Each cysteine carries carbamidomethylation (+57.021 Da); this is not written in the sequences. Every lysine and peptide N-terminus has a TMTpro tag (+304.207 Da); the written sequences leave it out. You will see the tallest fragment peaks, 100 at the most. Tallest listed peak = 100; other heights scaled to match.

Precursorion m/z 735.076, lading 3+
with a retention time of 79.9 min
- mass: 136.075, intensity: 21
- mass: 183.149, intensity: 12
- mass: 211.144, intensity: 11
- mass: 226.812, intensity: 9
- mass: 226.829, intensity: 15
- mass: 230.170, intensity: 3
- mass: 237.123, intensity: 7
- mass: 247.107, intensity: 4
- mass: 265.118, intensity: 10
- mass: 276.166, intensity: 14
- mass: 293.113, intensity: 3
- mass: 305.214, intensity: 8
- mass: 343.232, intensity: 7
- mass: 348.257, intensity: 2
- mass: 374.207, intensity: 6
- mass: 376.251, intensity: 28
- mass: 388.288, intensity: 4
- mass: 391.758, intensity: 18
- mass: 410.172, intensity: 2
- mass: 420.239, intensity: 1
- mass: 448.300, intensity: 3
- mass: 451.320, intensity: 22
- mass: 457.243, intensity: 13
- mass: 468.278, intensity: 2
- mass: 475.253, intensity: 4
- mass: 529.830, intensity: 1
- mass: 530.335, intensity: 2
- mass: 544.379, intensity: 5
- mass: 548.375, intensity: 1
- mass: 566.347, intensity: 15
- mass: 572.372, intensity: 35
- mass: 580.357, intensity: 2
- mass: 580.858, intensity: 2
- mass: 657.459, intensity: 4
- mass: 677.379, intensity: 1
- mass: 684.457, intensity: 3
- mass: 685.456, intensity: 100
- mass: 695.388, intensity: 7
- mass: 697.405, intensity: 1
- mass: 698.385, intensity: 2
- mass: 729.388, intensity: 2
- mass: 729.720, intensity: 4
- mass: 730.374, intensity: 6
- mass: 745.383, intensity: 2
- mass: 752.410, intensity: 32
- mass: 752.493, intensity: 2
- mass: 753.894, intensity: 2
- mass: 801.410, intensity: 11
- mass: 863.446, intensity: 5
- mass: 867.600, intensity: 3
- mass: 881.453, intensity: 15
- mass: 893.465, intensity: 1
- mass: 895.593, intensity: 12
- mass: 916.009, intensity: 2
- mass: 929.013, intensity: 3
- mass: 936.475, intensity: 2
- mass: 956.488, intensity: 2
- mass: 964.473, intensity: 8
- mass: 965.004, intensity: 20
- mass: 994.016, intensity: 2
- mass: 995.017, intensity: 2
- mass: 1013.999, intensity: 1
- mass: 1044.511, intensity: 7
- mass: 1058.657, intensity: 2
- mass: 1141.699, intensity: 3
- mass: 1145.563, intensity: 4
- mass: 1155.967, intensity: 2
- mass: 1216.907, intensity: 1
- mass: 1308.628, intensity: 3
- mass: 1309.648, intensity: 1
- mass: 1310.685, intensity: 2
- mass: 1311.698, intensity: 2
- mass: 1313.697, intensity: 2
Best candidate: APVLPIYTYEGEDK
Certainty: very strong, 99%
Could also be: none
Mods: only the fixed ones; Chemical formula: C90[13C]14H161N17[15N]4O30; Monoisotopic mass: 2202.2069 Da; Explained intensity: 68%; Bonds covered: 11 of 13; Source protein: Lipid A biosynthesis lauroyl acyltransferase (msbB, Q6MMX3); Position in protein: 224-237; Species: Bdellovibrio bacteriovorus; Precursor neutral mass: 2202.206 Da; Residues the ladder does not order: P2-V3, P5-I6
Marked peaks:
136.075  imm. Y
183.149  internal LP-CO
211.144  internal LP
237.123  internal YT-CO
247.107  internal YT-H2O
265.118  internal YT
293.113  internal YE
305.214  intact tag
348.257  a1
374.207  internal PIY
376.251  b1
451.320  y1
475.253  internal PIYT
544.379  a3
566.347  y2
572.372  b3
657.459  a4
677.379  y3-H2O
685.456  b4
695.388  y3
752.410  y4
863.446  y5-H2O
867.600  a6
881.453  y5
895.593  b6
1044.511  y6
1058.657  b7
1141.699  b8-H2O
1145.563  y7
1308.628  y8

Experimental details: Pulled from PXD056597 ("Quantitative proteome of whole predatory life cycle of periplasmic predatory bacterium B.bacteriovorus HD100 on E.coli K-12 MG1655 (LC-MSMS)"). The sample originates from Bdellovibrio bacteriovorus HD100. Sample conditions: strain: HD100 and K-12 MG1655; material: cell pellet; genotype: wild type; medium: Ca/HEPES buffer. Protein digestion was performed with trypsin. Acquired on Orbitrap Fusion Lumos.